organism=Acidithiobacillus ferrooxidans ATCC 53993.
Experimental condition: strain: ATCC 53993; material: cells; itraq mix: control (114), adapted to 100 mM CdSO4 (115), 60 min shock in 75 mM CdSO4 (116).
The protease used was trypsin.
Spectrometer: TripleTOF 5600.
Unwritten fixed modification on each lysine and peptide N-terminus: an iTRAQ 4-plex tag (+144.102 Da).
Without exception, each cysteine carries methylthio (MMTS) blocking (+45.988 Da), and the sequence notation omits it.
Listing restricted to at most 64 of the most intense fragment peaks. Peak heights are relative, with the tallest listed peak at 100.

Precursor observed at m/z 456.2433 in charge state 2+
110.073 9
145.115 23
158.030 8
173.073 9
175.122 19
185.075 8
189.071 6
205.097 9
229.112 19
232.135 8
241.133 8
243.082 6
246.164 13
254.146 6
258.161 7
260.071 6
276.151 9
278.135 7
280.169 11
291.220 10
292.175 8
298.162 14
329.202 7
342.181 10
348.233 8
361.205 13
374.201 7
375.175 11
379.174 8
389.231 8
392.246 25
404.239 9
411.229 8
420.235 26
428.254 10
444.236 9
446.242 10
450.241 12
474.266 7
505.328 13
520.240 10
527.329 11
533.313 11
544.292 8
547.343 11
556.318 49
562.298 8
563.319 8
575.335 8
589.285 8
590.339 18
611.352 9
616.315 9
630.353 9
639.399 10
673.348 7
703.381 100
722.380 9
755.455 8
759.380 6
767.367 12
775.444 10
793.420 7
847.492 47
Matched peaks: 175.12: y_1 +R, 379.17: y_3 +GM[Oxidation], 292.18: b_1 +F, 420.24: b_3 +GA, 533.31: b_4 +L, 590.34: b_5 +G, 556.32: y_6-CH4SO, 392.25: a_3
Candidates:
1. FGALGM[Oxidation]R (90%)
Modified residues: oxidation on M6; Mass error: -10.5 ppm; Explained intensity: 20%; Cleavages seen: 5 of 6; Source protein: Small ribosomal subunit protein uS3 (rpsC, A0A2W1K6P6); Protein positions: 143-149; Taxon: Acidithiobacillus ferrooxidans; Measured neutral mass: 910.472 Da; Order not fixed by the main ion series: G2-A3